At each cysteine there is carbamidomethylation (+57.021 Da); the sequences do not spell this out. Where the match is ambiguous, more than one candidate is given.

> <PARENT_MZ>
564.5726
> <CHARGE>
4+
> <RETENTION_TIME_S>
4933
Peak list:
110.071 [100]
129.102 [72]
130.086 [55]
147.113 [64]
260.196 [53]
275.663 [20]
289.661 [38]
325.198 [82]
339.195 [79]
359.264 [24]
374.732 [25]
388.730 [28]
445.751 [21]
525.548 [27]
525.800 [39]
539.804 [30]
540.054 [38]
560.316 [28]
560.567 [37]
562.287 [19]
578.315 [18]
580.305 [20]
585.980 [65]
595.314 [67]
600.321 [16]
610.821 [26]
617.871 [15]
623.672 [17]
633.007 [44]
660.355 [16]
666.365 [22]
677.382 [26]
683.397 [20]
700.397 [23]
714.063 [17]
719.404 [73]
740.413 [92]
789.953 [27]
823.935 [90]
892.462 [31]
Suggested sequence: VGHRQVVNMIRQGGNHLVLK - 99%
Modifications: none | Precursor mass error: +0.9 ppm | Cleavages seen: 12 of 19 | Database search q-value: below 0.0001 | Observed mass: 2254.261 Da | Residues whose order the peaks leave open: H3-Q5, I10-N15
Interpreted peaks: 110.07 = H immonium | 129.10 = a2 | 130.09 = y1-NH3 | 147.11 = y1 | 260.20 = y2 | 289.66 = b5++ | 339.20 = b6++ | 359.26 = y3 | 388.73 = b7++ | 445.75 = b8++ | 525.55 = y18++++ | 525.80 = y18++++ M+1 | 539.80 = y19++++ | 540.05 = y19++++ M+1 | 560.32 = precursor-NH3++++ | 560.57 = precursor-NH3++++ M+1 | 578.32 = b5 | 595.31 = b16+++ | 617.87 = y11++ | 633.01 = b17+++ | 660.36 = b6-NH3 | 677.38 = b6 | 683.40 = y12++ | 700.40 = y18+++ | 719.40 = y19+++ | 740.41 = y13++ | 789.95 = y14++ | 823.94 = b15++ | 892.46 = b16++

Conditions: The sample analysed here came from Homo sapiens. Sample details: material: brain; extract: sarkosyl-insoluble fraction; clinical group: Parkinson's disease; method: label-free LC-MS/MS, Q Exactive Plus. The digestion used trypsin. MS2 fragmentation method: HCD.